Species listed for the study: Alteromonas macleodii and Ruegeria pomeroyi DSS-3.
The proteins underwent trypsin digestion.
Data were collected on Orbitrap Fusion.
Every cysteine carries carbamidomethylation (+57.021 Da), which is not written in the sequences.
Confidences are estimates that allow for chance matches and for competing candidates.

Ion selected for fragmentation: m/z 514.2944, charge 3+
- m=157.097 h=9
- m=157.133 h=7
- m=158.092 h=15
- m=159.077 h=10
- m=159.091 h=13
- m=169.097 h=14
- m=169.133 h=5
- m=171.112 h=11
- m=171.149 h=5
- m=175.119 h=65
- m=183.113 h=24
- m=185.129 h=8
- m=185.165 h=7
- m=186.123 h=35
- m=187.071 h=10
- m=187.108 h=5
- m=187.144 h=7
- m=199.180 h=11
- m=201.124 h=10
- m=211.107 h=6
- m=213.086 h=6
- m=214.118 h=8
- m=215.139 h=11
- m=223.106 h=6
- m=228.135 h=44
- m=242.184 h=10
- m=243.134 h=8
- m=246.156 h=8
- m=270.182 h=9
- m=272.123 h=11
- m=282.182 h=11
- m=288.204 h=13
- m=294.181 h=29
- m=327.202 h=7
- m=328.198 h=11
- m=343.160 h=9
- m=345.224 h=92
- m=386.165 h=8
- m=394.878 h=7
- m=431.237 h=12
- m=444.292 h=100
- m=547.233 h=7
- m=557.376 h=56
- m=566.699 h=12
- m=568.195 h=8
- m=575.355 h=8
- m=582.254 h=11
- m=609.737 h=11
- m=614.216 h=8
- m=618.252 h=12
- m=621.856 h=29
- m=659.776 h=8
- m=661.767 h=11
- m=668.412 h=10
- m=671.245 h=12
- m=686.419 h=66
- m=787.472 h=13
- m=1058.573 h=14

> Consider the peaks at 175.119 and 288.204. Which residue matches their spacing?
The difference is 113.085, which corresponds to leucine or isoleucine (L/I), residue mass 113.084.

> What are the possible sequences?
GVINVGDSIEIVGIR
Probability correct: 99%

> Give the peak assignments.
y1 +R = 175.12; y2 +I = 288.20; y3 +G = 345.22; y4 +V = 444.29; y5 +I = 557.38; y6 +E = 686.42; y10 = 1058.57; b2 +GV = 157.10; b3 +I = 270.18; y1-NH3 = 158.09; y3-NH3 = 328.20; y6-H2O = 668.41; a3 = 242.18; int(GI) = 171.11; int(SI-H2O) = 183.11; int(NV-CO) = 186.12; int(SI) = 201.12; int(NV) = 214.12; int(IE-CO) = 215.14; int(IN) = 228.14; int(IE) = 243.13; int(VGD) = 272.12; int(VIN) = 327.20; int(NVGD) = 386.17

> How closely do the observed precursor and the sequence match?
With a calculated m/z of 514.2946, the error comes to -0.4 ppm.

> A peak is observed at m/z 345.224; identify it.
That's y3 at m/z 345.224, in other words the last 3 residues (GIR), charge 1+.

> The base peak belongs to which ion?
The peak at m/z 444.292 belongs to y4, i.e. the last 4 residues (VGIR), charge 1+.

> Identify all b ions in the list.
b2 and b3.